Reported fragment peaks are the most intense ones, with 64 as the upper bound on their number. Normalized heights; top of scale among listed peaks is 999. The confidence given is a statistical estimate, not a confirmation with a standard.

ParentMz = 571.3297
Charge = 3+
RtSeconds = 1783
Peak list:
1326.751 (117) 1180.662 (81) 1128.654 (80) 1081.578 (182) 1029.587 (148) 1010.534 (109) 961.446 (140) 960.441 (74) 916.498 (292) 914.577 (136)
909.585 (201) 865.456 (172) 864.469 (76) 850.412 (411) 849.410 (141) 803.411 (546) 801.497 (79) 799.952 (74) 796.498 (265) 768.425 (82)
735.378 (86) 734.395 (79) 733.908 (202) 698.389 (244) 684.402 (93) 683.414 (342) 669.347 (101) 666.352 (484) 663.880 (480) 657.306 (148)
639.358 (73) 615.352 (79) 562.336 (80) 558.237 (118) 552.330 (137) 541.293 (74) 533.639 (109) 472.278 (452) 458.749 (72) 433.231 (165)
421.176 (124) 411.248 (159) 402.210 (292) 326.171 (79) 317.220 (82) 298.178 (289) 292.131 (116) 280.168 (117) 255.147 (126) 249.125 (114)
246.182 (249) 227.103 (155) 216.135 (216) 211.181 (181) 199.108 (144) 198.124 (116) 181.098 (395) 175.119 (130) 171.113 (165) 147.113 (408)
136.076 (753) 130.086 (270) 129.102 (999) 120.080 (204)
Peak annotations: 147.113 is y1+ +K | 246.182 is y2+ +V | 317.220 is y3+ +A | 666.352 is y6+ +GYE | 803.411 is y7+ +H | 402.210 is y7++ | 916.498 is y8+ +L | 458.749 is y8++ | 1029.587 is y9+ +I | 1128.654 is y10+ +V | 615.352 is y11++ +T | 1326.751 is y12+ +P | 663.880 is y12++ | 799.952 is y15++ +GSK | 533.639 is y15+++ | 171.113 is b2+ +LG | 683.414 is b7+ | 796.498 is b8+ +I | 909.585 is b9+ +L | 552.330 is b11++ +HG | 698.389 is b13++ +YE | 733.908 is b14++ +A | 129.102 is y1-H2O+ | 130.086 is y1-NH3+ | 181.098 is internal PT-H2O | 198.124 is internal SK-H2O | 199.108 is internal PT | 216.135 is internal SK | 280.168 is internal PTV-H2O | 298.178 is internal PTV | 421.176 is internal GYEA | 136.076 is immonium Y
Candidate: LGSKPTVILHGYEAVK (99%)
Chemical formula: C79H130N20O22 | Monoisotopic mass: 1710.9669 Da | Cleavages seen: 13 of 15 | Organism: Mus musculus | Peptide ends: one end was not made by the enzyme | Order taken from the database: S3-K4, Y12-E13

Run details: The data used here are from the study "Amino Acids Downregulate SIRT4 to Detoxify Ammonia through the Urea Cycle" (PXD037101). Taxon: Mus musculus. Sample conditions: material: liver; extract: carbamyl-lysine peptide immunoenrichment. Protein cleavage by trypsin. Instrument used: Orbitrap Fusion Lumos. Fragmentation used: HCD.